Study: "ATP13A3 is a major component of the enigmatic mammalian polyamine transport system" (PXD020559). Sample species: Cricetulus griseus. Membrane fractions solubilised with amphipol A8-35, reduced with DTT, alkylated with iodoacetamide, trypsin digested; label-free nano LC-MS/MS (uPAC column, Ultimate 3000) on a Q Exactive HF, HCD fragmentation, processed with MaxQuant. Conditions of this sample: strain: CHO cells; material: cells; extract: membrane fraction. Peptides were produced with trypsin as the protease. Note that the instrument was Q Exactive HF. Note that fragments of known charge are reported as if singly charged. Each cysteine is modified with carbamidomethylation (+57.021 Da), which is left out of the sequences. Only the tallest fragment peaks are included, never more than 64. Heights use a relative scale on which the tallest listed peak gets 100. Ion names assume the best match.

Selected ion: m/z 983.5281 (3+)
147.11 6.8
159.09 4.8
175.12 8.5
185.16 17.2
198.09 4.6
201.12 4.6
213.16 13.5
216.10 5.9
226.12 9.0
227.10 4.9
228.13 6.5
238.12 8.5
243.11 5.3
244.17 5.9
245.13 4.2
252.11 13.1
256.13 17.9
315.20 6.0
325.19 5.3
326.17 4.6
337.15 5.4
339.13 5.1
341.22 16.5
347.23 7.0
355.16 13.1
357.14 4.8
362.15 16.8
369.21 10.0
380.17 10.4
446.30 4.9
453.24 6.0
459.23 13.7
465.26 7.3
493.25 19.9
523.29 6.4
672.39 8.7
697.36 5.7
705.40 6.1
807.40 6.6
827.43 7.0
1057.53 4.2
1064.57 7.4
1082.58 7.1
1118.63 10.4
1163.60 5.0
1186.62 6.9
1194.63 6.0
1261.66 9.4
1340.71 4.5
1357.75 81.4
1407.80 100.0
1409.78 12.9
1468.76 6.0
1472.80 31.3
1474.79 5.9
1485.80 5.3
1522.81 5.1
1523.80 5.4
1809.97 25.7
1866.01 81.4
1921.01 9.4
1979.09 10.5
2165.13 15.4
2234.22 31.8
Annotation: 1407.80 is y13; 1866.01 is y17; 2234.22 is y21; 256.13 is internal PSA; 185.16 is a2; 341.22 is b3; 459.23 is internal PFVD; 213.16 is b2; 1979.09 is y18; 369.21 is internal PSAL; 672.39 is y6; 238.12 is internal PSA-H2O; 347.23 is y3; 147.11 is y1; 1474.79 is precursor(2+); 697.36 is b7-H2O; 1523.80 is y14 isotope; 1522.81 is y14; 1163.60 is b12-NH3; 446.30 is y4; 326.17 is internal PEV
ID: LVQSGTEPSALPFVDPNSRPLAPEVSIK
Confidence: probable
Runners-up: -
Modifications: none
Elemental formula: C132H214N34O42
Calculated monoisotopic mass: 2947.5655 Da
Intensity explained: 46%
Bonds covered: 11 of 27
Stretches of unproven order: L1-V2, S4-E7, P8-A10, P12-V14, P16-A22, P23-E24, S26-I27